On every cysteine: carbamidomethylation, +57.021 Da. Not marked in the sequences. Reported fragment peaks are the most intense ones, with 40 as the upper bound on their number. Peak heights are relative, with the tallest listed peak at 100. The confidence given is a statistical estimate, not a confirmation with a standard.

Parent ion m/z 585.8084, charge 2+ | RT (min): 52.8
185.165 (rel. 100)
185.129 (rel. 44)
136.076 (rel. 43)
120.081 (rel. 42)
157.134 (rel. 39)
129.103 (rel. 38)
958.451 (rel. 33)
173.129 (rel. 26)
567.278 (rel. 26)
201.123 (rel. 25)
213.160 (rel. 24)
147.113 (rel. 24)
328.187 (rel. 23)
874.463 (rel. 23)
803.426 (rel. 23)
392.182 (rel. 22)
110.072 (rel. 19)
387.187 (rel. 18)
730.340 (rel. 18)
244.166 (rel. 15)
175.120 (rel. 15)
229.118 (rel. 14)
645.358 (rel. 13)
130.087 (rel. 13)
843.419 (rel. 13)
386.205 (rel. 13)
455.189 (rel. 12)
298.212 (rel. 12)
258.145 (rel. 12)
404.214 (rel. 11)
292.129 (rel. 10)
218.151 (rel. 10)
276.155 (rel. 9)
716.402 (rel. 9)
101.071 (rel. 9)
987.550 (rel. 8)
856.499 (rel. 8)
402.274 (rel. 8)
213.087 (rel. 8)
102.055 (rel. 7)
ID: LVDLYYQEK
How sure: 99%
Modified residues: none | Precursor mass error: +4.6 ppm | Matched intensity: 62% | Bonds covered: 7 of 8 | Stretches of unproven order: L1-V2
Peaks accounted for: 147.113 is y1, 276.155 is y2, 404.214 is y3, 567.278 is y4, 730.340 is y5, 843.419 is y6, 958.451 is y7, 213.160 is b2, 328.187 is b3, 129.103 is y1-H2O, 130.087 is y1-NH3, 258.145 is y2-H2O, 386.205 is y3-H2O, 387.187 is y3-NH3, 185.165 is a2, 201.123 is internal-DL-CO, 229.118 is internal-DL, 292.129 is internal-YQ, 392.182 is internal-DLY, 455.189 is internal-YYQ, 101.071 is Q immonium, 102.055 is E immonium, 136.076 is Y immonium
Probable second peptide in the scan: ALIASAGADALAK, 2+, precursor 586.34. Ions: 185.129 is b2, 218.151 is y2, 298.212 is b3, 402.274 is y4, 645.358 is y7, 803.426 is y9, 874.463 is y10, 987.550 is y11

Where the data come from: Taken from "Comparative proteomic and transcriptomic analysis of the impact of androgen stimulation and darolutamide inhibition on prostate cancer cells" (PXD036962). Taxonomy: Homo sapiens. Sample conditions: strain: VCaP; material: prostate cancer cell line. Enzyme: trypsin. The instrument in this experiment was Q Exactive Plus; ions were fragmented by HCD.